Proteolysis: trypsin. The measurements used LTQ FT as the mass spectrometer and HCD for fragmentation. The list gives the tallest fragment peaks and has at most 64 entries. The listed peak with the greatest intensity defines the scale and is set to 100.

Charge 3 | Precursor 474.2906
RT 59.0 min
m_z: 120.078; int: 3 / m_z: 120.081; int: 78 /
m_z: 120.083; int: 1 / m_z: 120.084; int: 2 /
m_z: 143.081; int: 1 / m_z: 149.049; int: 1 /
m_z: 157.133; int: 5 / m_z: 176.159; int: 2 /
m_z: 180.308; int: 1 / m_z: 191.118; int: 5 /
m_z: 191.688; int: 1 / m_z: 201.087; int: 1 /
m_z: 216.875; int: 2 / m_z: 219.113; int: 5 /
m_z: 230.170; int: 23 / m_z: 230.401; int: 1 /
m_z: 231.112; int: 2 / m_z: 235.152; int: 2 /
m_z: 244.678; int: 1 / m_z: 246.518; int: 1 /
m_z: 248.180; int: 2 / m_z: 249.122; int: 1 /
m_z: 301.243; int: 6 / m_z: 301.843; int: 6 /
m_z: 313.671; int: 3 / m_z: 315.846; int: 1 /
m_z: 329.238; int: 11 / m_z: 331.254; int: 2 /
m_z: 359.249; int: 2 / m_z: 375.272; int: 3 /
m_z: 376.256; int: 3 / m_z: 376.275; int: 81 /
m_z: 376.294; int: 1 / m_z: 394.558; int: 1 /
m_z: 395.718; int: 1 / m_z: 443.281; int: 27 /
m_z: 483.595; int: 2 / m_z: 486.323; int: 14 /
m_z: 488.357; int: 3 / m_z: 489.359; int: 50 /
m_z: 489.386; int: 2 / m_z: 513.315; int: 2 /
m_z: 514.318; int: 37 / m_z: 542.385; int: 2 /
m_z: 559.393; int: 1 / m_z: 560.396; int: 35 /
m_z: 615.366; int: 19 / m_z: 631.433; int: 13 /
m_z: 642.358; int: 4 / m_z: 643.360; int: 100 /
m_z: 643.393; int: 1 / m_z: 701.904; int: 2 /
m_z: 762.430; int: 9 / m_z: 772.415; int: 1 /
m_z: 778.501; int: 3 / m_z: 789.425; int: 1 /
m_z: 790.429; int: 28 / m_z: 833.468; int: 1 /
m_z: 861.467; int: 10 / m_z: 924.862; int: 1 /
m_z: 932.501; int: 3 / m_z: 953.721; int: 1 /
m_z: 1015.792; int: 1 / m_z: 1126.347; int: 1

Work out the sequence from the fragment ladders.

The 3+ precursor ion, m/z 474.2906, has neutral mass 1419.850 Da.

The y-ion series, read from the C-terminus, with a start of 19.018 (water plus a proton):
y1 376.275: +357.257 = K(+229.16)
y2 489.359: +113.084 = L/I
y3 560.396: +71.037 = A
y4 631.433: +71.037 = A
y5 778.501: +147.068 = F
Difference between MH+ and the last y ion: 642.36 = a stretch of undetermined residues

Reading the b ions from the N-terminus, with a proton (1.007) as the start:
b1 329.238: +328.231 = V with the terminal +229.16
b2 443.281: +114.043 = N
b3 514.318: +71.037 = A
b4 643.360: +129.042 = E
b5 790.429: +147.069 = F
b6 861.467: +71.038 = A
b7 932.501: +71.034 = A
The last b ion falls 470.35 short of MH+ minus water, which corresponds to a gap that may be K(+229.16) + L/I (this step gives no order)

Sequence matched: (tmt)-VNAEFAALK(tmt) (theoretical mass 1419.849 Da). These steps cannot tell L from I.

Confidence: 0.99
What each peak is:
y1	376.275
y2	489.359
y3	560.396
y4	631.433
y5	778.501
b1	329.238
b2	443.281
b3	514.318
b4	643.360
b5	790.429
b6	861.467
b7	932.501
y1-NH3	359.249
y3-H2O	542.385
b5-H2O	772.415
a1	301.243
a3	486.323
a4	615.366
a5	762.430
a6	833.468
internal-AA	143.081
internal-FA-CO	191.118
internal-AE	201.087
internal-FA	219.113
immonium F	120.081
cleaved tag	230.170